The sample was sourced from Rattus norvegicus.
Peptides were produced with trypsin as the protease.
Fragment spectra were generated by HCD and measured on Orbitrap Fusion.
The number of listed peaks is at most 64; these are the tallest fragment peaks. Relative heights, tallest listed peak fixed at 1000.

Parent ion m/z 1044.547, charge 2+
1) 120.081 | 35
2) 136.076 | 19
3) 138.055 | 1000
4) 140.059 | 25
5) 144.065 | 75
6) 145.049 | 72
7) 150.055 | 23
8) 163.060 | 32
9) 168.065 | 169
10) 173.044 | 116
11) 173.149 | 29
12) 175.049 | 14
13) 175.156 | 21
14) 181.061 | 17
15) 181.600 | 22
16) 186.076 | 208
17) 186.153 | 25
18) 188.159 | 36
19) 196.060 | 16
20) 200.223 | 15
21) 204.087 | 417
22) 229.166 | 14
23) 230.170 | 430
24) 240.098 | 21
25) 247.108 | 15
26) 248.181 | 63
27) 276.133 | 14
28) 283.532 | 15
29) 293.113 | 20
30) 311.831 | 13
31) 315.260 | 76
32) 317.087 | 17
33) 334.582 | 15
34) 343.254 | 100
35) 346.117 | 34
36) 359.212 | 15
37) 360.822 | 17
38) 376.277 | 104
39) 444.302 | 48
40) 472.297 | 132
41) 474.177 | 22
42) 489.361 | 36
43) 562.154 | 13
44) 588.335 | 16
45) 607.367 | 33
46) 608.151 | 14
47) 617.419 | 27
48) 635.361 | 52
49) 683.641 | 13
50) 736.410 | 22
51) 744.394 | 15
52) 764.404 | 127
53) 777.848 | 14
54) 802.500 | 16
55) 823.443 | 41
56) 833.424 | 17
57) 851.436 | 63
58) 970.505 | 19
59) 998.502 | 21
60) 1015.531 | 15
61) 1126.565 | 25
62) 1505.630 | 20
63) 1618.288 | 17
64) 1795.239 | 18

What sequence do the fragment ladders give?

For precursor m/z 1044.547 and charge 2+: neutral mass 2087.079 Da.

y series from the C-terminal end, starting value H2O + H+ (19.018):
y1 376.277: +357.259 = K(+229.16)
y2 489.361: +113.084 = L/I
y3 617.419: +128.058 = Q
y5 802.500: +185.081 = a gap (could be A + N, or G + Q, in either order)
From the last y ion up to MH+: 1285.59 = a gap, not read here

From the N-terminus, the b series, with one proton (1.007) as its origin:
b1 343.254: +342.247 = L/I with the terminal +229.16
b2 472.297: +129.043 = E
b3 635.361: +163.064 = Y
b4 764.404: +129.043 = E
b5 851.436: +87.032 = S
b6 998.502: +147.066 = F
b7 1126.565: +128.063 = Q

b 1126.565 plus y 802.500 differs from the neutral mass plus two protons by 160.03 = C(+57.02)

Partial sequence: [+229.1629]-LEYESFQC[+57.0215]{185.081}QLK[+229.1629]. Mass does not tell L from I, so L stands for either.

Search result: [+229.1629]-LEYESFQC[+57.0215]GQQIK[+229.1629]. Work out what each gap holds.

185.081: GQ, 185.080 by calculation
Peptide mass: 2087.076 Da (calculated).

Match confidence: confident
Ions assigned:
230.170 → tag ion
472.297 → b_2
764.404 → b_4
376.277 → y_1
343.254 → b_1
315.260 → a_1
851.436 → b_5
635.361 → b_3
444.302 → a_2
823.443 → a_5
489.361 → y_2
120.081 → imm. F
346.117 → int(QC[+57.0215]G)
607.367 → a_3
617.419 → y_3
1126.565 → b_7
474.177 → int(QC[+57.0215]GQ)
736.410 → a_4
998.502 → b_6
136.076 → imm. Y
970.505 → a_6
833.424 → b_5-18
802.500 → y_5